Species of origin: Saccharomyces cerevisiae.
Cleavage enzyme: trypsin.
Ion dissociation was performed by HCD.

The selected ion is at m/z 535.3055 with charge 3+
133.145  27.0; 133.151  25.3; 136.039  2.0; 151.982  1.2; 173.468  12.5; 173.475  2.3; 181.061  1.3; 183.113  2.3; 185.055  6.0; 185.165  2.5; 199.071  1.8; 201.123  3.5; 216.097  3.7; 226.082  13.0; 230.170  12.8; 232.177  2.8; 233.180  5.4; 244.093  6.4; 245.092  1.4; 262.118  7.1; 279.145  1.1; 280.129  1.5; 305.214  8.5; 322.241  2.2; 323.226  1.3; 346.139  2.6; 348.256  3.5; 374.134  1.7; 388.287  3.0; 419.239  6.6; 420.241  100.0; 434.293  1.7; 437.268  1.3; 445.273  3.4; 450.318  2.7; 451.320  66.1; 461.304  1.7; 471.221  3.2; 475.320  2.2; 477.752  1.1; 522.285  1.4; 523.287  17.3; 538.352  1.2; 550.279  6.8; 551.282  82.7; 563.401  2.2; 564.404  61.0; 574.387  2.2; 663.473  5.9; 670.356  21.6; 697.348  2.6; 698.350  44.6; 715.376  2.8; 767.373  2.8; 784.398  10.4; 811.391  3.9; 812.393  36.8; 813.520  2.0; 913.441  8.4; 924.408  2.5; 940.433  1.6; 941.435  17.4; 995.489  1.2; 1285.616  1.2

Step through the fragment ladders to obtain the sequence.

For precursor m/z 535.3055 and charge 3+: neutral mass 1602.895 Da.

The y-ion series, read from the C-terminus, with a start of 19.018 (water plus a proton):
y1 451.320: +432.302 = K(+304.21)
y2 564.404: +113.084 = L/I
y3 663.473: +99.069 = V
Delta (MH+ - last y): 940.43 = a gap (residues unknown)

b series read N-terminus first; origin at a proton (1.007):
b1 420.241: +419.234 = D with the terminal +304.21
b2 551.282: +131.041 = M
b3 698.350: +147.068 = F
b4 812.393: +114.043 = N
b5 941.435: +129.042 = E
From: last b ion; to: whole peptide (MH+ - H2O); difference: 644.46 = a gap (residues unknown)

The peptide comes out as (itraq8)-DMFNEVLK(itraq8), calculated mass 1602.890 Da. Telling L from I takes more than these masses.

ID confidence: 0.99
Annotation: [(451.320, "y1"), (564.404, "y2"), (663.473, "y3"), (420.241, "b1"), (551.282, "b2"), (698.350, "b3"), (812.393, "b4"), (941.435, "b5"), (434.293, "y1-NH3"), (445.273, "y5-NH3 2+"), (924.408, "b5-NH3"), (523.287, "a2"), (670.356, "a3"), (784.398, "a4"), (913.441, "a5"), (216.097, "int(NE-CO)"), (226.082, "int(NE-H2O)"), (244.093, "int(NE)"), (262.118, "int(FN)"), (305.214, "cleaved tag"), (245.092, "int(NE) iso1")]